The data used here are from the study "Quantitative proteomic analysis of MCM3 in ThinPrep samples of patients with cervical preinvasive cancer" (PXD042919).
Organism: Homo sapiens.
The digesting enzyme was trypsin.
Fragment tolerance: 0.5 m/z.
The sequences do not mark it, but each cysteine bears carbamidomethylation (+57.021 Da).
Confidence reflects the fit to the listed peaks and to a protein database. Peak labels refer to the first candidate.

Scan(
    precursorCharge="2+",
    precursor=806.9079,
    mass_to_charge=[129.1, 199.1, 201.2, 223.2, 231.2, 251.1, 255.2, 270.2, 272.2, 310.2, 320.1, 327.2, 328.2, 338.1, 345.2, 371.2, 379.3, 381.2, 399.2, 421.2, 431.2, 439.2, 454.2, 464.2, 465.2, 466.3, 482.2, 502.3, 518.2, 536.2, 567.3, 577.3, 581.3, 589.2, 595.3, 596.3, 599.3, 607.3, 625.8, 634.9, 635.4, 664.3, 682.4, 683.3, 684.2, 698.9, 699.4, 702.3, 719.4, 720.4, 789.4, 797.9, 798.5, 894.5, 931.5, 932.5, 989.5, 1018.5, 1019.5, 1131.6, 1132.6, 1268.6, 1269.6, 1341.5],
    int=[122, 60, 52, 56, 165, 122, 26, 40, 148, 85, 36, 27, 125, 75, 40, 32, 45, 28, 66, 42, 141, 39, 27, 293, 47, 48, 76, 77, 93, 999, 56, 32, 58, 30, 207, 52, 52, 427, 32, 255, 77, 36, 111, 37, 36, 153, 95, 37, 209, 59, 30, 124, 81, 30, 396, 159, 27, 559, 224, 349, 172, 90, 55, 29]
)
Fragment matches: [(272.2, "y2"), (371.2, "y3"), (719.4, "y6"), (931.5, "y8"), (466.3, "y8++"), (1018.5, "y9"), (1131.6, "y10"), (1268.6, "y11"), (634.9, "y11++"), (698.9, "y12++"), (345.2, "b3"), (482.2, "b4"), (595.3, "b5"), (682.4, "b6"), (894.5, "b8"), (1341.5, "b12"), (255.2, "y2-NH3"), (702.3, "y6-NH3"), (199.1, "b2-H2O"), (327.2, "b3-H2O"), (328.2, "b3-NH3"), (464.2, "b4-H2O"), (577.3, "b5-H2O"), (664.3, "b6-H2O"), (454.2, "a4"), (567.3, "a5"), (797.9, "parent-H2O++"), (596.3, "b5 isotope"), (683.3, "b6 isotope"), (720.4, "y6 isotope"), (932.5, "y8 isotope"), (1019.5, "y9 isotope"), (1132.6, "y10 isotope"), (1269.6, "y11 isotope")]
Peptide matches:
1) TDKHLSPDGQYVPR (almost certain)
Error: +0.5 ppm | Backbone bonds with an ion: 8 of 13 | Measured neutral mass: 1611.801 Da | Specificity: one end was not made by the enzyme | Order taken from the database: T1-D2, P7-D8, G9-Y11, P13-R14